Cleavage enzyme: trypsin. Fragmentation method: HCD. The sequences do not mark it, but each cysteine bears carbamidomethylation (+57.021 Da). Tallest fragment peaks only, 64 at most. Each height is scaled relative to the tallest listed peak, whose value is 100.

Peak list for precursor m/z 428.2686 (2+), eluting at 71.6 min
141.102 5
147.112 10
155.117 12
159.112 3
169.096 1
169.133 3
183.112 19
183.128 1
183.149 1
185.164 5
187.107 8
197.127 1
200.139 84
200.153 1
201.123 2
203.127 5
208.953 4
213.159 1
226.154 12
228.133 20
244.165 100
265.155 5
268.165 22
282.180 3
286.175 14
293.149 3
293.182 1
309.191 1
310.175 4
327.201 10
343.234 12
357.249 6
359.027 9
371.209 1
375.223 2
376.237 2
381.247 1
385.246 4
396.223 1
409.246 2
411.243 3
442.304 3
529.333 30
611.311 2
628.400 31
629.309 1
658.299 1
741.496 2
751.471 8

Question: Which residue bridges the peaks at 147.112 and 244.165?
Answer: Peak-to-peak difference 97.053; matches proline (P), residue mass 97.053.

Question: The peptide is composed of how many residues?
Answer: 8 residues.

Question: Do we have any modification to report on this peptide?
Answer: No, there is none to report.

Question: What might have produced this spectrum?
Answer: NLVSVVPK - 0.99

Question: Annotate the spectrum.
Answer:
147.11,y1 +K
244.17,y2 +P
343.23,y3 +V
442.30,y4 +V
529.33,y5 +S
628.40,y6 +V
228.13,b2 +NL
327.20,b3 +V
226.15,y2-H2O
309.19,b3-H2O
310.18,b3-NH3
396.22,b4-H2O
200.14,a2
159.11,internal-VS-CO
169.10,internal-VS-H2O
169.13,internal-VP-CO
185.16,internal-LV-CO
187.11,internal-VS
197.13,internal-VP
213.16,internal-LV
268.17,internal-VSV-H2O
286.18,internal-VSV
385.25,internal-VSVV